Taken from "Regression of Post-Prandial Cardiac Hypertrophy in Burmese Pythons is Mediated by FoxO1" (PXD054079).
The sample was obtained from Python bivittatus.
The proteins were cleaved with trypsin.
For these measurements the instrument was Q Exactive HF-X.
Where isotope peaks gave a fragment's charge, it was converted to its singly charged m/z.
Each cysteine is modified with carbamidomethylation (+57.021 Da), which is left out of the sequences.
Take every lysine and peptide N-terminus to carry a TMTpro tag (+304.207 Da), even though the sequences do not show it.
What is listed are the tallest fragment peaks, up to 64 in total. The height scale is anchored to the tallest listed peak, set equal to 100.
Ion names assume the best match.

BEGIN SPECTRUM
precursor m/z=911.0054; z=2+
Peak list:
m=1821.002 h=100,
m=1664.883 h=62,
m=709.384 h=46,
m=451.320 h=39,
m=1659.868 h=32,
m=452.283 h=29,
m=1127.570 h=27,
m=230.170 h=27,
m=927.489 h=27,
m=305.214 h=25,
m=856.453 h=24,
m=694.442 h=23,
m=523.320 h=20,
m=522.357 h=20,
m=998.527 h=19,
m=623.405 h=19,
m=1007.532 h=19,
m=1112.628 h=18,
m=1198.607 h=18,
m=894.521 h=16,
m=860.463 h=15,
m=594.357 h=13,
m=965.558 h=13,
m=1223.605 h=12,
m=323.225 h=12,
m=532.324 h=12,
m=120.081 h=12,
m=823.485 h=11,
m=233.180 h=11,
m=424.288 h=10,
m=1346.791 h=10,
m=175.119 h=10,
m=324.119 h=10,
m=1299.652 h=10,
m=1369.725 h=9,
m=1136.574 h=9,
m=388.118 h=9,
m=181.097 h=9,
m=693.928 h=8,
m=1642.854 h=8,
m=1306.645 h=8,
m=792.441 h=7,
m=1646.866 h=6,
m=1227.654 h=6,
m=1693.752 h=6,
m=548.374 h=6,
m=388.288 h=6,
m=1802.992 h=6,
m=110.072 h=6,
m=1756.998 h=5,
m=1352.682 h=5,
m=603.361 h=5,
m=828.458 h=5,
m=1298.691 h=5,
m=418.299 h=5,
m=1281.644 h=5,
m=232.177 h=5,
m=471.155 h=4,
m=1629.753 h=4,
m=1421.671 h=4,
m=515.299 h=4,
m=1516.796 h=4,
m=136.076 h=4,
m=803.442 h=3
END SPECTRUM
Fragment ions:
y1 +K: 451.320
y2 +A: 522.357
y3 +T: 623.405
y4 +A: 694.442
y5 +E: 823.485
y6 +A: 894.521
y7 +A: 965.558
y8 +F: 1112.628
y9 +D: 1227.654
y10 +A: 1298.691
y11 +A: 1369.725
b1 +F: 452.283
b2 +A: 523.320
b3 +A: 594.357
b4 +D: 709.384
b5 +F: 856.453
b6 +A: 927.489
b7 +A: 998.527
b8 +E: 1127.570
b9 +A: 1198.607
b10 +T: 1299.652
b10-H2O: 1281.644
b11-H2O: 1352.682
a1: 424.288
a5: 828.458
precursor: 1821.002
F immonium: 120.081
whole tag: 305.214
Candidate: FAADFAAEATAK 0.99
Molecular formula: C71[13C]14H131N15[15N]4O24; Theoretical neutral mass: 1819.9965 Da; Precursor error: -0.2 ppm; Bonds covered: 11 of 11; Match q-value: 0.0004; Taxon: Python bivittatus